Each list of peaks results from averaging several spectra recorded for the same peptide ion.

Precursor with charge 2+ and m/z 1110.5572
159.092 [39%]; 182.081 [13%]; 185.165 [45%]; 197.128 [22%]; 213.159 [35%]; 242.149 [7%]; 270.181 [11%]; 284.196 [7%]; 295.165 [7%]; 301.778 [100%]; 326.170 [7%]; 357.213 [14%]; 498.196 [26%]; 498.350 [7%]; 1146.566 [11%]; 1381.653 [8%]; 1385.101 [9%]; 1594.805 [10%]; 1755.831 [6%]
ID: IVGSPDLKPETSESWELGLY - good
Modifications: none
Formula: C101H154N22O34
Monoisotopic mass: 2219.0998 Da
Explained intensity: 48%
Backbone bonds with an ion: 6 of 19
Protein: Colicin I receptor (cirA, P17315)
Order not shown by the fragments: I1-V2, P5-E16, L17-G18
Peak identities: a2 (185.165); imm. W (159.092); b2 (213.159); b4 (357.213); y1 (182.081); b3 (270.181); y2 (295.165); internal-LGL (284.196); internal-PDL (326.170); b16 (1755.831)

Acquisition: This one is from Escherichia coli. Ions fragmented via HCD.